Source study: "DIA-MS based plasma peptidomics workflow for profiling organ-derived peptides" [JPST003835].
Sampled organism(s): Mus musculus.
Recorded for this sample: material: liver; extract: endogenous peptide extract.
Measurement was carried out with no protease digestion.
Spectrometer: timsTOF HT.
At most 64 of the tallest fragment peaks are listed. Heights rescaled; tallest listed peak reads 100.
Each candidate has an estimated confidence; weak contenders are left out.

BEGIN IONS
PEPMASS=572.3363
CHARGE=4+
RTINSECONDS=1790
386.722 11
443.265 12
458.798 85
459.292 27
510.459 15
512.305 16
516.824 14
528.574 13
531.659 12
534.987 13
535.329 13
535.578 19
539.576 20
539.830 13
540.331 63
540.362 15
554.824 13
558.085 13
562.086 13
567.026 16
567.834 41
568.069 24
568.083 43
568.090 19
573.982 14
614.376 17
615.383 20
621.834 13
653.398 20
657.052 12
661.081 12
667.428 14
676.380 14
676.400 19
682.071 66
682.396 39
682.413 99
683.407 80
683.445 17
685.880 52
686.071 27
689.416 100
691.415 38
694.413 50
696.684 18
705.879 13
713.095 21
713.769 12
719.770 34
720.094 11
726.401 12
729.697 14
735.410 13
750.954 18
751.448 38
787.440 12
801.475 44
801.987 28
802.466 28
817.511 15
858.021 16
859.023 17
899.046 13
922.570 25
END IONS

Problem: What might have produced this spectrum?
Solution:
1. (ac)-SLSNKLTLDKLDVKGKRVVM - high, 99%

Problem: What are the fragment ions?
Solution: 689.416 [y6], 458.798 [y8^2], 682.071 [y18^3], 685.880 [b12^2], 694.413 [y12^2], 801.475 [y14^2], 568.083 [prec-NH3^4], 567.834 [prec-H2O^4], 719.770 [y19^3], 713.095 [b19^3], 568.090 [prec-H2O^4 13C], 750.954 [y13^2], 858.021 [y15^2], 817.511 [y7], 735.410 [b13^2], 726.401 [b13-H2O^2], 443.265 [internal LSNK]

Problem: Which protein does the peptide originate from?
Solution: Phosphoglycerate kinase 1 (Pgk1, P09411), residues 2 to 21.

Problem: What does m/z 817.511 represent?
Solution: At m/z 817.511 the ion is y7, which denotes the last 7 residues (KGKRVVM), charge 1+.

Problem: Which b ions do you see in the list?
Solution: b12, b13 and b19.